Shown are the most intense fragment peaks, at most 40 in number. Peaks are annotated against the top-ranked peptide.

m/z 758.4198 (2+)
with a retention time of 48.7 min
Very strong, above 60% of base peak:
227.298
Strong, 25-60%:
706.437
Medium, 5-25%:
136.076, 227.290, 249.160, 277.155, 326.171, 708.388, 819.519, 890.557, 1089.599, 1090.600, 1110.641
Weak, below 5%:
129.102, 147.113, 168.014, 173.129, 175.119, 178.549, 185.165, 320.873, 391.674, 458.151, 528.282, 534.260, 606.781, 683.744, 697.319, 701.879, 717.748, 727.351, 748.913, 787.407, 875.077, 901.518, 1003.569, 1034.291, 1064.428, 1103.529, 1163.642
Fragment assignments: 175.119 y1, 706.437 y6, 819.519 y7, 890.557 y8, 1110.641 y10, 701.879 y12++, 277.155 b2, 697.319 b6, 249.160 a2, 136.076 Imm-Y
Putative peptide: IYEGYALPHAILR, probability 0.99
Modified residues: none; Formula: C72H110N18O18; Calculated monoisotopic mass: 1514.8245 Da; Share of listed intensity explained: 27%; Backbone bonds with an ion: 7 of 12; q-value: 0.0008; Observed mass: 1514.825 Da

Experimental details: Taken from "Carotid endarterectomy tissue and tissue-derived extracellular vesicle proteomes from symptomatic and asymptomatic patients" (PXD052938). The sample was taken from Homo sapiens. The protein sample was treated with trypsin for digestion. These are HCD spectra acquired on Orbitrap Exploris 480.